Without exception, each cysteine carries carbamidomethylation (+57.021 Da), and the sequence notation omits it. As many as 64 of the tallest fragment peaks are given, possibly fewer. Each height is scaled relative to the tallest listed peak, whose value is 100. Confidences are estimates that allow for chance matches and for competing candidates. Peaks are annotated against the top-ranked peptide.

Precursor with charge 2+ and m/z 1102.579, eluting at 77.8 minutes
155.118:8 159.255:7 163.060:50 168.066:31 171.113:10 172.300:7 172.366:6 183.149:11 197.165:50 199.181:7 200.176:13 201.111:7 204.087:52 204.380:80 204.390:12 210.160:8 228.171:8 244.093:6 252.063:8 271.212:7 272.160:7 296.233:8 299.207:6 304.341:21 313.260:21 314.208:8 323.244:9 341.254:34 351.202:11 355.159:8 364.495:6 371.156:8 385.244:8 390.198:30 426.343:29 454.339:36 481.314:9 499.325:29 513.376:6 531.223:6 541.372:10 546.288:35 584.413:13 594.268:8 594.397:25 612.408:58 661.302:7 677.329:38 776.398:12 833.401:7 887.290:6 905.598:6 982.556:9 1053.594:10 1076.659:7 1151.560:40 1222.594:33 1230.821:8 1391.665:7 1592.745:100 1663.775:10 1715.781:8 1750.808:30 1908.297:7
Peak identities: 1592.745 (y15); 612.408 (b6); 1151.560 (y10); 677.329 (y6); 454.339 (b4); 546.288 (y5); 341.254 (b3); 1222.594 (y11); 390.198 (y3); 1750.808 (y17); 426.343 (a4); 594.397 (b6-H2O); 313.260 (a3); 584.413 (a6); 200.176 (a2); 776.398 (y7); 1663.775 (y16); 541.372 (b5); 1053.594 (b11); 982.556 (b10); 323.244 (b3-H2O); 385.244 (int IISA); 355.159 (int ADAP); 371.156 (int PSAD); 228.171 (b2); 210.160 (b2-H2O); 314.208 (int IIS); 272.160 (int ISA); 513.376 (a5); 244.093 (int NE)
Match: KVIISAPSADAPMFVMGVNEK (prob. 99%)
Mods: none
Chemical formula: C98H162N24O29S2
Calculated monoisotopic mass: 2203.1381 Da
Explained intensity: 56%
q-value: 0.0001
Neutral mass: 2203.143 Da
Order taken from the database: K1-V2, P7-D10, P12-F14, G17-V18, N19-K21

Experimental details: The protease used was trypsin. Acquired on Q Exactive.